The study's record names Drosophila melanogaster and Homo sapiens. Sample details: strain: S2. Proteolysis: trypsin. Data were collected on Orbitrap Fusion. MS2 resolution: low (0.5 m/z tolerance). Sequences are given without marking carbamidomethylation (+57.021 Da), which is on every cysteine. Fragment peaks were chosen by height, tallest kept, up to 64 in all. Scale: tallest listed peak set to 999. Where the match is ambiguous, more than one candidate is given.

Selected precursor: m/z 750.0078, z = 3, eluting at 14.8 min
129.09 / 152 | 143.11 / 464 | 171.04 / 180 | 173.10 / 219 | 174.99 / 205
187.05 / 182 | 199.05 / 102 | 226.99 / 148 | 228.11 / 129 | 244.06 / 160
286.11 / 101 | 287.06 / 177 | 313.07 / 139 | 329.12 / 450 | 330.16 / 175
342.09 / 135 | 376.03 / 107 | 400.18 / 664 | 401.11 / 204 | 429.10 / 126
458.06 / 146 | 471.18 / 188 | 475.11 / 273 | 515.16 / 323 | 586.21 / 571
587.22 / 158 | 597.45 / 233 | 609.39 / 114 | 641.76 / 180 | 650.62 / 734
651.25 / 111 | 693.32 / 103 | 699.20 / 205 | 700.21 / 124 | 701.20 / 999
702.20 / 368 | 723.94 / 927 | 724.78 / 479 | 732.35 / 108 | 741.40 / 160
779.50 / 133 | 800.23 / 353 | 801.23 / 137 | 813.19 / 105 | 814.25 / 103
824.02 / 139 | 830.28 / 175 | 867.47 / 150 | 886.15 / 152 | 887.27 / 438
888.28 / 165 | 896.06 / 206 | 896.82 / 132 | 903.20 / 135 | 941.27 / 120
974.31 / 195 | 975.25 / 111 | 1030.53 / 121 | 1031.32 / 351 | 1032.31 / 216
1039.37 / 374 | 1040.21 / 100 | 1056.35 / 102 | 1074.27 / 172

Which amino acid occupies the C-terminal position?
Arginine, symbol R.

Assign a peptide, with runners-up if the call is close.
SSSNVNSQVGEGAGSSVDADAPGR
Confidence in the match: confident

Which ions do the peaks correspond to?
y3 329.12
y4 400.18
y5 515.16
y6 586.21
y7 701.20
y8 800.23
y9 887.27
y10 974.31
y11 1031.32
y18^2 830.28
b4 376.03
b5 475.11
b13^2 609.39
b19^2 867.47
b3-18 244.06
b5-17 458.06
y1 or b2 174.99
y4 13C 401.11
y6 13C 587.22
y7 13C 702.20
y8 13C 801.23
y9 13C 888.28
y10 13C 975.25
y11 13C 1032.31

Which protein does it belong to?
Proteasomal ubiquitin receptor ADRM1 homolog (Rpn13, Q7K2G1, Drosophila melanogaster), residues 217 to 240.

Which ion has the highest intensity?
The ion observed at m/z 701.20 is y7. It represents the last 7 residues (DADAPGR), charge 1+.